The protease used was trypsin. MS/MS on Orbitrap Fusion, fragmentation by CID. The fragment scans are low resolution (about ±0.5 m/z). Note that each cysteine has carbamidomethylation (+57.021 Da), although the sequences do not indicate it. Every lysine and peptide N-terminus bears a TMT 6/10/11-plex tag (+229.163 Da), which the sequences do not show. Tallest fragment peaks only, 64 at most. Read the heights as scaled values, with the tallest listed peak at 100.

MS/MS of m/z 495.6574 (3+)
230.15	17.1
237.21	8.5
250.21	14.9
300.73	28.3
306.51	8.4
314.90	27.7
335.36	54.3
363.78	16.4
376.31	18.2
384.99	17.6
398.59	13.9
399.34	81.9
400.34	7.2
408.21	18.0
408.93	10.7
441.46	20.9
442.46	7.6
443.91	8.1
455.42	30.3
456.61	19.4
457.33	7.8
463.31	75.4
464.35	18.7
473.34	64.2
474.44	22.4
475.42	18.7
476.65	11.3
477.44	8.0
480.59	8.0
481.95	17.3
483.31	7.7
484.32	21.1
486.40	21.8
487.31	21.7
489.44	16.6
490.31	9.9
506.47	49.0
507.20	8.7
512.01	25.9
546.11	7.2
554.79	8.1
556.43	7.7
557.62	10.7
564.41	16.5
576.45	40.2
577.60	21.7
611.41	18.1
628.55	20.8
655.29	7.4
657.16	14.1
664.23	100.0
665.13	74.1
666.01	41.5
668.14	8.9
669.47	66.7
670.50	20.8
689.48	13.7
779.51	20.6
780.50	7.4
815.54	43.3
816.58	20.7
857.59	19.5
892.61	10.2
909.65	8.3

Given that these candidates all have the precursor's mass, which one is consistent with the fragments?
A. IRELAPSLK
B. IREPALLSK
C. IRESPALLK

B, i.e. IREPALLSK.

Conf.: high, 99%
Identified fragments:
* 250.21 = b2++
* 314.90 = b3++
* 376.31 = y1+
* 455.42 = b6++
* 463.31 = y2+
* 464.35 = y2+ M+1
* 512.01 = b7++
* 576.45 = y3+
* 611.41 = b3-NH3+
* 628.55 = b3+
* 689.48 = y4+
* 857.59 = y6+
* 909.65 = b6+